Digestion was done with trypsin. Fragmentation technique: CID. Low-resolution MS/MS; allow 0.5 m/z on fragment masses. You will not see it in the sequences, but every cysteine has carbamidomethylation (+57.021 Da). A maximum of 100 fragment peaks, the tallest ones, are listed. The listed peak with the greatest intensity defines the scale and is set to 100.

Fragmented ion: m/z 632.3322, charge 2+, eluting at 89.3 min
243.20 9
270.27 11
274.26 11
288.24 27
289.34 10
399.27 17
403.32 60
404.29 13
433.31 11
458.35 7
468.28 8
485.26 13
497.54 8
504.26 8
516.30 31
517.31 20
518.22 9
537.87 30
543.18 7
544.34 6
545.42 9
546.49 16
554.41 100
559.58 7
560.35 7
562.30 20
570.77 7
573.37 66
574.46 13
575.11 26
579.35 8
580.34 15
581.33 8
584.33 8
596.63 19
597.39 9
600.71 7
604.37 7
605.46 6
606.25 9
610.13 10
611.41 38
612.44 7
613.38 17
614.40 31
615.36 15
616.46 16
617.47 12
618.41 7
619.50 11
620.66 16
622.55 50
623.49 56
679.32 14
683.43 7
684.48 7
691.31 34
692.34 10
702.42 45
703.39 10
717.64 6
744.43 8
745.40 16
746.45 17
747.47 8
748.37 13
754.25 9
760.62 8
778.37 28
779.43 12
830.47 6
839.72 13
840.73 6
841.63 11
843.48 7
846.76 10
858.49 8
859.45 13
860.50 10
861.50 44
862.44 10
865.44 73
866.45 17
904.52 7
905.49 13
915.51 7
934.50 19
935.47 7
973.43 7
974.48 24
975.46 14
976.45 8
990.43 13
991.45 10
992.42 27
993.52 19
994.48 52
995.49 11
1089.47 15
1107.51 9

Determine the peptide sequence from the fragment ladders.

The neutral mass of the precursor (m/z 632.3322, 2+) is 1262.650 Da.

Beginning at water plus a proton (19.018), read the y ions from the C-terminus:
y2 274.26: +255.24 = tentatively R + V, order unknown
y3 403.32: +129.06 = E
y4 516.30: +112.98 = L/I
y5 573.37: +57.07 = G
y6 702.42: +129.05 = E
y7 865.44: +163.02 = Y
y8 994.48: +129.04 = E
y9 1107.51: +113.03 = L/I
Step from the final y ion to the whole peptide (MH+): 156.15 = tentatively R, or G + V, order unknown

b ladder from the N-terminus, baseline proton = 1.007:
b(n) 270.27: +269.26 = tentatively L/I + R, order unknown
b(n) 399.27: +129.00 = E
b(n) 562.30: +163.03 = Y
b(n) 691.31: +129.01 = E
b(n) 748.37: +57.06 = G
b(n) 861.50: +113.13 = L/I
b(n) 990.43: +128.93 = E
b(n) 1089.47: +99.04 = V
Final b -> MH+ less water: 156.18 = R

The steps fix [156.15]LEYEGLEVR, where a mass stands for residues that they leave open. Each L may be isoleucine.

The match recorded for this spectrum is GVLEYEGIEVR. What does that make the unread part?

Gap 156.15 -> GV (156.090)
The peptide's calculated mass is 1262.651 Da.

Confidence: secure
Marked peaks: 270.27 = b3, 274.26 = y2, 399.27 = b4, 403.32 = y3, 404.29 = y3 isotope, 433.31 = y7 2+, 516.30 = y4, 554.41 = y9 2+, 562.30 = b5, 573.37 = y5, 574.46 = y5 isotope, 623.49 = precursor-H2O 2+, 691.31 = b6, 692.34 = b6 isotope, 702.42 = y6, 703.39 = y6 isotope, 748.37 = b7, 843.48 = b8-H2O, 861.50 = b8, 862.44 = b8 isotope, 865.44 = y7, 866.45 = y7 isotope, 973.43 = b9-NH3, 990.43 = b9, 991.45 = b9 isotope, 994.48 = y8, 995.49 = y8 isotope, 1089.47 = b10, 1107.51 = y9